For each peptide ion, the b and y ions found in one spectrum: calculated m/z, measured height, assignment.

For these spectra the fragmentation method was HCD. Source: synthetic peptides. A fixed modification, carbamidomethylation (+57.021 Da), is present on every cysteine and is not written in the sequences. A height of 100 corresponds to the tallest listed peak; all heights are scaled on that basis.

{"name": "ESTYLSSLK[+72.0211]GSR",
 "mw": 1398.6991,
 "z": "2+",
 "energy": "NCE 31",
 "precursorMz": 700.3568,
 "x": [806.437, 919.521, 719.405, 175.119, 1082.584, 319.172, 519.289, 632.373, 318.130, 217.082, 262.151, 1183.632, 481.193, 460.264, 403.722, 594.277, 1081.541, 635.836, 613.301, 1270.664, 541.796, 681.309],
 "height": [100, 60, 29, 27, 23, 18, 14, 11, 10, 8, 6, 6, 6, 4, 2, 2, 1, 1, 1, 1, 1, 1],
 "label": ["y7", "y8", "y6", "y1", "y9", "y3", "y4", "y5", "b3", "b2", "y2", "y10", "b4", "y8++", "y7++", "b5", "b9", "y11++", "b11++", "y11", "y9++", "b6"]}

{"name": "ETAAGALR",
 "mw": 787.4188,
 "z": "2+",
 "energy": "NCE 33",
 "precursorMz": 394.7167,
 "x": [416.262, 175.119, 288.203, 359.240, 373.172, 231.098],
 "height": [100, 43, 17, 9, 6, 1],
 "label": ["y4", "y1", "y2", "y3", "b4", "b2"]}

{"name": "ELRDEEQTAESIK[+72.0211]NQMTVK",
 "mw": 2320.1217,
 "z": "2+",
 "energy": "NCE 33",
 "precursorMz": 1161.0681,
 "x": [1201.533, 1401.649, 147.113, 1601.765, 900.406, 1288.565, 1072.491, 347.229, 246.181, 772.347, 478.269, 1001.453, 920.487, 720.371, 1715.808, 514.262, 1843.867, 858.408, 1120.603, 606.328, 601.270, 399.235, 1421.730],
 "height": [100, 77, 60, 52, 51, 51, 49, 49, 41, 41, 37, 35, 25, 23, 22, 21, 15, 15, 15, 14, 11, 10, 9],
 "label": ["b10", "b12", "y1", "b13", "b7", "b11", "b9", "y3", "y2", "b6", "y4", "b8", "y7", "y6", "b14", "b4", "b15", "b14++", "y9", "y5", "b10++", "b3", "y12"]}

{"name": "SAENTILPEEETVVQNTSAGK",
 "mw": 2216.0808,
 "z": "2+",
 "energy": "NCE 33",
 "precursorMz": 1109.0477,
 "x": [1488.718, 804.421, 1601.802, 705.353, 577.294, 503.210, 362.203, 616.294, 288.119, 1262.622, 1004.537, 1133.580, 1714.886, 463.251, 204.134, 903.489, 402.162, 159.076],
 "height": [100, 38, 25, 24, 24, 19, 12, 10, 10, 9, 9, 9, 8, 8, 8, 7, 6, 6],
 "label": ["y14", "y8", "y15", "y7", "y6", "b5", "y4", "b6", "b3", "y12", "y10", "y11", "y16", "y5", "y2", "y9", "b4", "b2"]}